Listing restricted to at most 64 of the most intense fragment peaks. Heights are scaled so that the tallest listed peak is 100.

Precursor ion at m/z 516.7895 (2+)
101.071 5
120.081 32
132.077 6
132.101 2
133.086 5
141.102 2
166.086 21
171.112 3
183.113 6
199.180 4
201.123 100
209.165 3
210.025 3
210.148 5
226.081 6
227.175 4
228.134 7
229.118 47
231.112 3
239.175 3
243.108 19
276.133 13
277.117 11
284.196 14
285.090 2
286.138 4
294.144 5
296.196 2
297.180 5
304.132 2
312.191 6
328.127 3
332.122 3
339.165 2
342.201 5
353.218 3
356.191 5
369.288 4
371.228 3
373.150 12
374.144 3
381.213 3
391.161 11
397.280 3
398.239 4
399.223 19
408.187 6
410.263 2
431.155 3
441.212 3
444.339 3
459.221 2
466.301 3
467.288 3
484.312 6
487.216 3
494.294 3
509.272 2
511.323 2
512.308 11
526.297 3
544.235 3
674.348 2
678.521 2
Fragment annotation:
166.086 → y1 +F
294.144 → y2 +Q
408.187 → y3 +N
229.118 → b2 +DL
342.201 → b3 +L
399.223 → b4 +G
512.308 → b5 +L
276.133 → y2-H2O
277.117 → y2-NH3
391.161 → y3-NH3
674.348 → y6-NH3
381.213 → b4-H2O
494.294 → b5-H2O
201.123 → a2
371.228 → a4
484.312 → a5
171.112 → internal-LG
199.180 → internal-LL-CO
227.175 → internal-LL
228.134 → internal-IN
243.108 → internal-NQ
284.196 → internal-LLG
356.191 → internal-INQ
397.280 → internal-LLGL
398.239 → internal-GLIN
101.071 → immonium Q
120.081 → immonium F
Shortlist:
#1 DLLGLINQF: very high, 99%
PTMs: none
Molecular formula: C48H77N11O14
Calculated mass: 1031.5651 Da
Precursor error: -0.7 ppm
Intensity explained: 74%
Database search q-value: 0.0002
Organism: Homo sapiens
Neutral mass: 1031.564 Da
Order taken from the database: D1-L2

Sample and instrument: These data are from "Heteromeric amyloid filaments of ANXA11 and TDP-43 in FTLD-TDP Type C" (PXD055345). Species sampled: Homo sapiens. Experimental condition: material: prefrontal cortex, sarkosyl-insoluble filament extract; clinical group: FTLD-TDP type C; extract: sarkosyl-insoluble, chymotrypsin digest; fraction: 1. Digestion was done with chymotrypsin. Data were collected with HCD fragmentation on Q Exactive Plus.